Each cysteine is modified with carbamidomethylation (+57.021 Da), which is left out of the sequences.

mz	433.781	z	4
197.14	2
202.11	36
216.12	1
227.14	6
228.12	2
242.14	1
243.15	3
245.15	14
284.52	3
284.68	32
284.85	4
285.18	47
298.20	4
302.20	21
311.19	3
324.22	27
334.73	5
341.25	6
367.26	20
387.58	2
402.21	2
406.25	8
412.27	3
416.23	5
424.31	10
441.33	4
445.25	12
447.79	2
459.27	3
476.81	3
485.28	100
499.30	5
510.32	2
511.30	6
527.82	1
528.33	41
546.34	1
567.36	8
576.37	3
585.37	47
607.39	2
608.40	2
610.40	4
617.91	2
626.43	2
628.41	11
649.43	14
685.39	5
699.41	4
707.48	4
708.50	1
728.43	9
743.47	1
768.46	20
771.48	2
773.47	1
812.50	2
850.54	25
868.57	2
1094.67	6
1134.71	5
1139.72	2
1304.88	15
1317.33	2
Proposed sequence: none found
Precursor neutral mass: 1731.095 Da

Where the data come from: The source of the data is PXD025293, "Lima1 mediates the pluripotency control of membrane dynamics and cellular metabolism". The sample derives from Mus musculus. The sample: treatment: proximity-dependent biotinylation of Lima1 interactors; extract: anti-biotin antibody enrichment of biotinylated peptides. Enzymatic digestion was performed using trypsin. These spectra were measured on timsTOF Pro. Multiply charged fragments may be listed at their singly charged m/z, since the data were charge-deconvoluted.